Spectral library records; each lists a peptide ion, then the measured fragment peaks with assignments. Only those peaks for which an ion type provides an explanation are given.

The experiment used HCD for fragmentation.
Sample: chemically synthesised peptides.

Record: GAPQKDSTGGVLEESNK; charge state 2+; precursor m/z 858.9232
129.102 5 y1-18
147.113 2 y1
226.119 16 b3
243.145 2 y2-18
261.156 3 y2
348.187 6 y3
354.176 2 b4
354.213 12 int. PQK
469.240 3 int. PQKD
477.229 6 y4
597.297 6 b6
606.275 4 y5
657.319 2 int. PQKDST
682.339 6 y13^2
684.332 2 b7
719.357 6 y6
728.844 2 b15^2
737.858 2 y14-17^2
785.378 3 b8
786.386 8 y15-17^2
794.894 100 y15^2
818.428 2 y7
830.413 1 y16^2
849.922 7 precursor-18^2
932.468 6 y9
998.489 2 b11
1033.514 3 y10
1111.573 3 b12
1120.549 7 y11
1235.575 18 y12
1240.622 3 b13
1363.670 8 y13
1369.658 3 b14
1491.728 2 y14
Confidence: almost certain, 99%